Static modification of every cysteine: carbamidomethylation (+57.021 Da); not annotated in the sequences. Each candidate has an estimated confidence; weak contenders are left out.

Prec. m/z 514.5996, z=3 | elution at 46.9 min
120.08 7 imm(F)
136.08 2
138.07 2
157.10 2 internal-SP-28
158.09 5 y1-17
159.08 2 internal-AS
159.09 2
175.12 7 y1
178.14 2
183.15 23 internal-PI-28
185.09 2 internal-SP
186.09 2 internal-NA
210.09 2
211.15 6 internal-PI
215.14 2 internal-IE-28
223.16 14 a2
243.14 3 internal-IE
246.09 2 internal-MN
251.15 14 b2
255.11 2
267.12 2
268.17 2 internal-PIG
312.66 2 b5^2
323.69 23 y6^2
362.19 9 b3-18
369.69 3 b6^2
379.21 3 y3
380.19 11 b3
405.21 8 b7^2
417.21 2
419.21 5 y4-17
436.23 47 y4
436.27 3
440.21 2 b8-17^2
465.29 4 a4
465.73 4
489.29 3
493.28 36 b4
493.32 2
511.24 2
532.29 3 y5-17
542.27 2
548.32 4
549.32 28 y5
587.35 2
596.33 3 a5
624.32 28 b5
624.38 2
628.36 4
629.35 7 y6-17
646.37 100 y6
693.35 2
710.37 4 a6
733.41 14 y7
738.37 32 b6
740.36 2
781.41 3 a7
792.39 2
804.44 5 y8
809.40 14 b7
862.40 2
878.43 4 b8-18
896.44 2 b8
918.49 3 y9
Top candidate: HIELMNASPIGGFR (0.99)
Molecular formula: C68H108N20O19S
Theoretical neutral mass: 1540.7820 Da
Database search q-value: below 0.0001
Source protein: Eukaryotic translation initiation factor 4 gamma 3 isoform X1 (LOC113495640, A0A7E5VPR5)
Position in protein: 1268-1281

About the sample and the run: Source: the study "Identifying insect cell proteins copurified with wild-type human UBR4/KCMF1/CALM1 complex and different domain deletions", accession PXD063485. The sample comes from Trichoplusia ni. Sample conditions: strain: High Five cells; material: purified recombinant human UBR4/KCMF1/CALM1 complex with copurified insect proteins; extract: HisTrap affinity and size-exclusion purification. Proteins were digested with trypsin. MS instrument: Orbitrap Exploris 480 | fragmentation: HCD.